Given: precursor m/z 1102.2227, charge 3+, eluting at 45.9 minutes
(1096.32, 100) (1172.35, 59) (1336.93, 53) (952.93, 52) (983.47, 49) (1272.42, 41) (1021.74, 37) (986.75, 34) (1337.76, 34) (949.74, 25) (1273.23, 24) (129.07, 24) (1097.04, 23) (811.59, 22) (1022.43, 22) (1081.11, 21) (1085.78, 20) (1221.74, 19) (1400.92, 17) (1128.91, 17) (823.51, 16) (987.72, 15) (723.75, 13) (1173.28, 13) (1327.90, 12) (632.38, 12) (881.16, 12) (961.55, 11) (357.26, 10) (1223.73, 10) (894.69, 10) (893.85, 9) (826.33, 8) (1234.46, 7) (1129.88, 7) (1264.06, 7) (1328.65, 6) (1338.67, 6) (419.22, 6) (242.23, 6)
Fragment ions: y18^2+ at 881.16 | y19^2+ at 949.74 | y22^2+ at 1128.91 | y23^2+ at 1172.35 | y24^2+ at 1221.74 | y25^2+ at 1272.42 | y26^2+ at 1336.93 | y27^2+ at 1400.92 | y28^3+ at 983.47 | y29^3+ at 1021.74 | b2 at 242.23 | b3 at 357.26 | b5 at 632.38 | b8 at 961.55 | b15^2+ at 893.85 | y26-18^2+ at 1327.90 | parent-18^3+ at 1096.32
Suggested sequence: LKDFKETVSNMIHSRPSLASQTSAGSPCVGR selected as M+1
Confidence: 0.25
Also possible: LKDFKETVSNMIHSRPSLASQ(deam)TSAGSPCVGR (confidence 0.10)
Measured neutral mass: 3303.646 Da (M+1 peak)

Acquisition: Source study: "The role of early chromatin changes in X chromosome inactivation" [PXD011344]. The sample was prepared from Mus musculus. Conditions of this sample: strain: TX1072 female embryonic stem cell line or derived clone; material: embryonic stem cell nuclear extract; extract: anti-FLAG immunoprecipitation, on-bead digest. Peptides were generated by digestion with trypsin. Data were collected with HCD fragmentation on Orbitrap Fusion. Fragment masses are of low resolution, good to about 0.5 m/z.